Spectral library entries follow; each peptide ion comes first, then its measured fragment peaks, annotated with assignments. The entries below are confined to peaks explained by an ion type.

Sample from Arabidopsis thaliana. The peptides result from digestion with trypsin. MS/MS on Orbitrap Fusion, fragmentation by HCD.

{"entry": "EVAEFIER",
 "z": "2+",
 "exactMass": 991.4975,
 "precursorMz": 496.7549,
 "msms": {"84.0441": [119, "immonium E-H2O"],"86.0960": [114, "immonium L/I"],"102.0546": [166, "a1"],"120.0799": [74, "immonium F"],"173.0919": [142, "int. AE-CO"],"175.1186": [284, "y1"],"201.0869": [363, "int. AE"],"201.1230": [868, "a2"],"211.1083": [82, "b2-H2O"],"229.1185": [118, "b2"],"282.1437": [125, "b3-H2O"],"304.1623": [216, "y2"],"348.1544": [71, "int. AEF"],"417.2463": [264, "y3"],"564.3146": [999, "y4"],"675.3470": [183, "y5-H2O"],"693.3547": [396, "y5"],"764.3927": [939, "y6"]}}
Match probability: 99%

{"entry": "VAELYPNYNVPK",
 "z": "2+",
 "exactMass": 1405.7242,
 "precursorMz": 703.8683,
 "msms": {"102.0547": [102, "immonium E"],"129.1019": [76, "y1-H2O"],"136.0755": [346, "immonium Y"],"143.1176": [403, "a2"],"147.1123": [82, "y1"],"171.1126": [922, "b2"],"244.1657": [438, "y2"],"272.1598": [81, "a3"],"300.1561": [918, "b3"],"314.1713": [360, "int. AEL"],"343.2327": [53, "y3"],"375.1672": [193, "int. YPN"],"385.2452": [127, "a4"],"413.2411": [223, "b4"],"416.2236": [104, "y7²⁺"],"457.2753": [107, "y4"],"477.2319": [78, "int. AELY"],"489.2106": [443, "int. PNYN"],"491.2276": [55, "int. NYNV"],"588.2792": [729, "int. PNYNV"],"734.3852": [67, "y6"],"814.4187": [110, "y7-NH3"],"831.4382": [999, "y7"],"994.4963": [311, "y8"]}}
Match probability: 99%